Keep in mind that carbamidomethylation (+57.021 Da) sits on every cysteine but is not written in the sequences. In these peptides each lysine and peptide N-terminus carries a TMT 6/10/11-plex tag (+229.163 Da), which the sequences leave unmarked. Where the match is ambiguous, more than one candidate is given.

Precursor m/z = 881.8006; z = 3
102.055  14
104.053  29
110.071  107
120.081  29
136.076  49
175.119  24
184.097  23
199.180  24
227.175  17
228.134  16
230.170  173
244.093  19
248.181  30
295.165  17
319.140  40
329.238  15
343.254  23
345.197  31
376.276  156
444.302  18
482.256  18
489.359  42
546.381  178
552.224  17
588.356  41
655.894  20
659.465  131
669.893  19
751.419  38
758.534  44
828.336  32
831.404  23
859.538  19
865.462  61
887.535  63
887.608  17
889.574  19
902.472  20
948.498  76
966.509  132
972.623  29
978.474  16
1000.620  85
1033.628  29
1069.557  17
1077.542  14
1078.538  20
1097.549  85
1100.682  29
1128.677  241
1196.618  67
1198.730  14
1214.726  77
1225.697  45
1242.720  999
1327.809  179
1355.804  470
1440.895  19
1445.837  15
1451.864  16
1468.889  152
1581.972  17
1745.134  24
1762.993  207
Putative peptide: LTGSYNTMVGNNEGSMVLGLK [high, 99%]
Modifications: only the fixed ones | Chemical formula: C108[13C]8H193N27[15N]2O36S2 | Error: -0.5 ppm | Explained intensity: 30% | Backbone bonds with an ion: 15 of 20 | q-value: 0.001 | Source protein: Sorting and assembly machinery component 50 homolog (SAMM50, Q9Y512) | Taxon: Homo sapiens | Residues whose order the peaks leave open: G3-S4, G10-E13, G14-S15
Matched peaks:
102.055  14 Imm-E
104.053  29 Imm-M
110.071  107 ?
120.081  29 ?
136.076  49 Imm-Y
175.119  24 ?
184.097  23 ?
199.180  24 ?
227.175  17 ?
228.134  16 ?
230.170  173 cleaved tag
244.093  19 ?
248.181  30 ?
295.165  17 ?
319.140  40 ?
329.238  15 ?
343.254  23 b1
345.197  31 ?
376.276  156 y1
444.302  18 b2
482.256  18 ?
489.359  42 y2
546.381  178 y3
552.224  17 ?
588.356  41 b4
655.894  20 ?
659.465  131 y4
669.893  19 ?
751.419  38 b5
758.534  44 y5
828.336  32 ?
831.404  23 ?
859.538  19 ?
865.462  61 b6
887.535  63 ?
887.608  17 ?
889.574  19 y6
902.472  20 ?
948.498  76 b7-H2O
966.509  132 b7
972.623  29 ?
978.474  16 ?
1000.620  85 ?
1033.628  29 y8
1069.557  17 a8
1077.542  14 ?
1078.538  20 ?
1097.549  85 b8
1100.682  29 ?
1128.677  241 ?
1196.618  67 b9
1198.730  14 ?
1214.726  77 ?
1225.697  45 ?
1242.720  999 ?
1327.809  179 ?
1355.804  470 ?
1440.895  19 ?
1445.837  15 ?
1451.864  16 ?
1468.889  152 ?
1581.972  17 ?
1745.134  24 ?
1762.993  207 ?

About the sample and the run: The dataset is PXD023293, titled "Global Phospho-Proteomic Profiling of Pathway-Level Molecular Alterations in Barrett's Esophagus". Taxon: Homo sapiens. Sample details: material: esophageal biopsy; multiplexed: Barrett's esophagus, paired adjacent normal and non-Barrett's control biopsies. The peptides come from proteins digested with trypsin. Instrument: Q Exactive HF-X. Where isotope peaks gave a fragment's charge, it was converted to its singly charged m/z.